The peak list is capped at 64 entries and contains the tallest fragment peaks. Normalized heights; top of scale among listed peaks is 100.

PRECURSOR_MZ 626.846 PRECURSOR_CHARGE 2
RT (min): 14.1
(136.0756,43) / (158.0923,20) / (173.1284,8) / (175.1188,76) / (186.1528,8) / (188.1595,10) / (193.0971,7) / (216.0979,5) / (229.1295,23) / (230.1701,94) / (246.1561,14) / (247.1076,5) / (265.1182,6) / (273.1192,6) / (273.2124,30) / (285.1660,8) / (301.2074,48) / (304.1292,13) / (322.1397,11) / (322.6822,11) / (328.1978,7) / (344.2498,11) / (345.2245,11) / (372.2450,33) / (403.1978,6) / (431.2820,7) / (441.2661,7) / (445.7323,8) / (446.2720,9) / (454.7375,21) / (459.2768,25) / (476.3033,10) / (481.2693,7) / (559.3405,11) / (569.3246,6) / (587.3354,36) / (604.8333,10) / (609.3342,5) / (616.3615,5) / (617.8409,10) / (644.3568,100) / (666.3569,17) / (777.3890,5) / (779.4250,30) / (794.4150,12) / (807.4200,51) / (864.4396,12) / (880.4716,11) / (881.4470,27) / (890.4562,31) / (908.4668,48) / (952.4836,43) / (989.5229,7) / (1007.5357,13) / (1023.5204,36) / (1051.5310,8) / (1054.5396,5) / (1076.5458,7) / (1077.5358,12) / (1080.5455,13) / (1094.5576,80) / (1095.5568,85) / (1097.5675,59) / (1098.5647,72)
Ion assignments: 136.0756 (imm. Y); 158.0923 (y1-NH3+); 175.1188 (y1+); 216.0979 (int(SQ)); 229.1295 (y2-NH3+); 230.1701 (tag ion); 246.1561 (y2+); 247.1076 (int(YT-H2O)); 265.1182 (int(YT)); 273.1192 (int(SQG)); 273.2124 (a1+); 301.2074 (b1+); 304.1292 (int(GYT-H2O)); 322.1397 (int(GYT)); 328.1978 (y3-NH3+); 344.2498 (a2+); 345.2245 (y3+); 372.2450 (b2+); 431.2820 (a3+); 441.2661 (b3-H2O+); 446.2720 (y4+); 459.2768 (b3+); 559.3405 (a4+); 569.3246 (b4-H2O+); 587.3354 (b4+); 609.3342 (y5+); 616.3615 (a5+); 617.8409 (prec-H2O++); 644.3568 (b5+); 666.3569 (y6+); 777.3890 (y7-NH3+); 779.4250 (a6+); 794.4150 (y7+); 807.4200 (b6+); 880.4716 (a7+); 881.4470 (y8+); 890.4562 (b7-H2O+); 908.4668 (b7+); 952.4836 (y9+); 989.5229 (b8-H2O+); 1007.5357 (b8+)
Best candidate: (tmt)-AASQGYTVAR (0.99)
Modifications: a TMT 6/10/11-plex tag on the N-terminus
Monoisotopic mass: 1251.6774 Da
Observed mass: 1251.677 Da
Residues whose order the peaks leave open: none

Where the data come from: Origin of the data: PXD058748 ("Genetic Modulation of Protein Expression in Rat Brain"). Derived from Rattus norvegicus. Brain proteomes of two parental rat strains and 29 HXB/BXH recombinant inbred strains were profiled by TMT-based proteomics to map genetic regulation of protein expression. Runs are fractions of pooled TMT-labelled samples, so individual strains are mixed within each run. Conditions of this sample: material: whole brain. Peptides were generated by digestion with trypsin. MS instrument: Orbitrap Fusion | fragmentation: HCD.